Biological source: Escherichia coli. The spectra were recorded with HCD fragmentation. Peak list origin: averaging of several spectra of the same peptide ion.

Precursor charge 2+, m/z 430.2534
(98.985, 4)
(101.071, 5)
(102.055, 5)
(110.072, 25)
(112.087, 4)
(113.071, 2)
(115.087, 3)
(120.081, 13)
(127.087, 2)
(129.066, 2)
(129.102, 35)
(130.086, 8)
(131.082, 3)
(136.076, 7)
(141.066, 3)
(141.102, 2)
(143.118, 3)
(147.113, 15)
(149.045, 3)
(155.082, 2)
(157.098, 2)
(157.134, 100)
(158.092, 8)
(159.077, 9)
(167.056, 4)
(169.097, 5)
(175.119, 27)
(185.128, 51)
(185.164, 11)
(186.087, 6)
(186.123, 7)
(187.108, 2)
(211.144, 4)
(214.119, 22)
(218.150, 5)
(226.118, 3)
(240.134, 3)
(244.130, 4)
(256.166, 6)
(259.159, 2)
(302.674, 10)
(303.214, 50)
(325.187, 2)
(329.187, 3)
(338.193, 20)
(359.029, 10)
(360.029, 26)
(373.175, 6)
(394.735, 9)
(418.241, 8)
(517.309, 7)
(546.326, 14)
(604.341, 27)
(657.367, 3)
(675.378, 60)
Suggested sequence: ALASVDKR, 99%
Calculated mass: 858.4923 Da | Share of listed intensity explained: 63% | Bond coverage: 7 of 7 | Protein: Aromatic amino acid transport protein AroP (aroP, P15993) | Protein positions: 323-330 | Taxon: Escherichia coli | Residues the ladder does not order: none
What each peak is:
  112.087 immonium R-NH3
  131.082 int AS-CO
  141.066 int AS-H2O
  157.134 a2
  158.092 y1-NH3
  159.077 int AS
  169.097 int SV-H2O
  175.119 y1
  185.128 b2
  187.108 int SV
  244.130 int DK
  256.166 b3
  259.159 y4^2
  302.674 y5^2
  303.214 y2
  325.187 b4-H2O
  329.187 y6-H2O^2
  338.193 y6^2
  373.175 int ASVD
  394.735 y7^2
  418.241 y3
  517.309 y4
  604.341 y5
  657.367 y6-H2O
  675.378 y6